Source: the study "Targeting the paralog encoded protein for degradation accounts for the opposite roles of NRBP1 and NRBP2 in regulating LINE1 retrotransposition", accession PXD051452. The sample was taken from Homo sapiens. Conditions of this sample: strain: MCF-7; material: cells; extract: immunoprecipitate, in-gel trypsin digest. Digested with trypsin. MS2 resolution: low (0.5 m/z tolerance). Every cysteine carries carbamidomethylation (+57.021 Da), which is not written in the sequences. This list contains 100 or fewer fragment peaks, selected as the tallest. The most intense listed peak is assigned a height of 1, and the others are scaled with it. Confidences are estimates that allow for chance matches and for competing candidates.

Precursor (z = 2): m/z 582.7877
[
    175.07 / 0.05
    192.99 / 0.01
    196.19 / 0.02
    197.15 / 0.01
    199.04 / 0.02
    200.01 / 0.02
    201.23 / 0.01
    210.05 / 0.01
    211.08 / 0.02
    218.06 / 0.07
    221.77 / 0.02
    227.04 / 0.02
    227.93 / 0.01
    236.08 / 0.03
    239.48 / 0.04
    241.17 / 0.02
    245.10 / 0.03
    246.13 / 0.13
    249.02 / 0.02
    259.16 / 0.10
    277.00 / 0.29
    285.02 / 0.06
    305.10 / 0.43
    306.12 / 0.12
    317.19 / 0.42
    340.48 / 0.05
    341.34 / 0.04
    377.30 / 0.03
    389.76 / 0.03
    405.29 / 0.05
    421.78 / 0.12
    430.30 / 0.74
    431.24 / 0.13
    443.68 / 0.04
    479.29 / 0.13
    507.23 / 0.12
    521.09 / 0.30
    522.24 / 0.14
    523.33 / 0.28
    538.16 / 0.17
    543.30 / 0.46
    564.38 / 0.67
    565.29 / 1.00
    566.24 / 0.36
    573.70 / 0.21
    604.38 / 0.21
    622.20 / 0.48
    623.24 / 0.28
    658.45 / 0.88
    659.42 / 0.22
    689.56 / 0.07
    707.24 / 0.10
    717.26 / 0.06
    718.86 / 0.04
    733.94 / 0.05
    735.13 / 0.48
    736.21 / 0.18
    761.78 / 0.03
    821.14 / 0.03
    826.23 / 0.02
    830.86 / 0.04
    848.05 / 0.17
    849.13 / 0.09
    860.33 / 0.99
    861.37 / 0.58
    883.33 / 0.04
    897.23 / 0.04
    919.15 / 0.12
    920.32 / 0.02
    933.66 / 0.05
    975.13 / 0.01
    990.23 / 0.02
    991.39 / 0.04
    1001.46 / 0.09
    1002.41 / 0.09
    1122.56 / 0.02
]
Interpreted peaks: nothing assigned
ID: no reliable match
Observed mass: 1163.561 Da